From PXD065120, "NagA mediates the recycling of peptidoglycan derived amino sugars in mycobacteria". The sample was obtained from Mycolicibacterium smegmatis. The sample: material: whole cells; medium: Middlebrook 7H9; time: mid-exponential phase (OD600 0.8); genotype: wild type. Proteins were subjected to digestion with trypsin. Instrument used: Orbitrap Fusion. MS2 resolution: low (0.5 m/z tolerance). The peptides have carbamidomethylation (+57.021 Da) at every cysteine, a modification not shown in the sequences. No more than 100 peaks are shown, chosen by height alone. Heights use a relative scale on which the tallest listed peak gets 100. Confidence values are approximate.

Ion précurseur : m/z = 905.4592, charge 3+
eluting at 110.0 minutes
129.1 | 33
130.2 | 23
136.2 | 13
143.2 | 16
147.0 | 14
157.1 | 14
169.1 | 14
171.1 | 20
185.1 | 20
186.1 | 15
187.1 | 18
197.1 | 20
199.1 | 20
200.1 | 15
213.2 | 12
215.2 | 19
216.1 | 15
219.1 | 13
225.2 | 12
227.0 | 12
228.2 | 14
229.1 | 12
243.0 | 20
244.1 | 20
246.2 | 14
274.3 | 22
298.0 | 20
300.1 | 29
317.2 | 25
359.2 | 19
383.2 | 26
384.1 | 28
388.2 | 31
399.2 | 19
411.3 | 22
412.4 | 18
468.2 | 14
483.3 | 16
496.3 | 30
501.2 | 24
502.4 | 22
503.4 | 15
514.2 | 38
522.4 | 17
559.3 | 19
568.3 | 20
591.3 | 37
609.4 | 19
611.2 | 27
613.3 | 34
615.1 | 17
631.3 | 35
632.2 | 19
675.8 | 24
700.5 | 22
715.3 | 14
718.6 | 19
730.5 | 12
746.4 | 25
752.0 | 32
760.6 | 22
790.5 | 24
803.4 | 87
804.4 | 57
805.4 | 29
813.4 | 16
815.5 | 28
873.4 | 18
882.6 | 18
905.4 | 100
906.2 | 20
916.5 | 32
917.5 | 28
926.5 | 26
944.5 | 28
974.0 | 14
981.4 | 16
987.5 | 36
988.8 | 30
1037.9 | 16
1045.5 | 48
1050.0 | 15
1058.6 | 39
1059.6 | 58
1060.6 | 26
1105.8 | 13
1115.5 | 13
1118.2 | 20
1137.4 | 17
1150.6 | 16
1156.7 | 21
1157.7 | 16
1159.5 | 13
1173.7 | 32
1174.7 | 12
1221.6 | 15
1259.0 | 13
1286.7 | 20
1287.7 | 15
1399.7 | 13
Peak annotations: 1045.5 y10, 1058.6 y19++, 1173.7 y11, 388.2 y4, 815.5 y8, 944.5 y9, 926.5 b9, 317.2 y3, 501.2 y5, 700.5 y7 or y13++, 1286.7 y12, 813.4 b8, 1287.7 y12 M+1, 228.2 y2-H2O, 157.1 y1-H2O, 246.2 y2, 1399.7 y13, 1174.7 y11 M+1
Call: AEPSDVDVLFNQLLQTEDQALAAAR
Reliability: 99%
Other candidates: nothing close
Modifications: none; Molecular formula: C117H188N32O42; Precursor mass error: -0.0 ppm; Explained intensity: 18%; Bond coverage: 13 of 24; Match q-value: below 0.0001; Protein: O-methyltransferase (MSMEI_0217, I7FCR3); Position in protein: 2-26; Organism: Mycolicibacterium smegmatis; Neutral mass: 2713.356 Da; Residues the ladder does not order: A1-V6, D7-V8, F10-Q12, D18-A20, A24-R25